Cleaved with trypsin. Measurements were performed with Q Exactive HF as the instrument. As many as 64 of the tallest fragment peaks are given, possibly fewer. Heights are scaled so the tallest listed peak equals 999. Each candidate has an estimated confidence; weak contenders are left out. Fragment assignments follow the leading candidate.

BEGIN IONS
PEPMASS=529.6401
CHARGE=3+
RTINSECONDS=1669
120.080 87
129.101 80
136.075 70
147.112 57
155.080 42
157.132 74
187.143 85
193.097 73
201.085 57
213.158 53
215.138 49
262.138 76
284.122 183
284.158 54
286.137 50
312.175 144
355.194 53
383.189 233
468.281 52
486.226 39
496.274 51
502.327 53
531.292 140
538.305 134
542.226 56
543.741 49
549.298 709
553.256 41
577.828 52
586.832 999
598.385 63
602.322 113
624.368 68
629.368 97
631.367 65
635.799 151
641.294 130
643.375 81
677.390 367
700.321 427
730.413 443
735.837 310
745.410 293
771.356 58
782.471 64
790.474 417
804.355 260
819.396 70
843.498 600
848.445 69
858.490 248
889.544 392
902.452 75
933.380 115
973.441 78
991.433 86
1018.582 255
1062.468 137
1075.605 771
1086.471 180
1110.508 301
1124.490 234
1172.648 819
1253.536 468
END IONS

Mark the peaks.
147.112 y1 +K; 549.298 y5; 677.390 y6 +K; 790.474 y7 +I; 889.544 y8 +V; 1018.582 y9 +E; 1075.605 y10 +G; 538.305 y10 2+; 1172.648 y11 +P; 586.832 y11 2+; 643.375 y12 2+ +L; 215.138 b2 +IT; 129.101 y1-H2O; 531.292 y5-H2O; 577.828 y11-H2O 2+; 284.158 b3-H2O; 187.143 a2; 155.080 internal PG; 213.158 internal VI; 284.122 internal PGE; 286.137 internal GEV; 355.194 internal SLPG; 383.189 internal PGEV; 496.274 internal PGEVI; 624.368 internal PGEVIK; 120.080 imm. F

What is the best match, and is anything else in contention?
ITSLPGEVIKPGTFK (99%)

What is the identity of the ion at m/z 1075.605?
At m/z 1075.605: y10, corresponding to the last 10 residues (GEVIKPGTFK), charge 1+.

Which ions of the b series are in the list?
b2.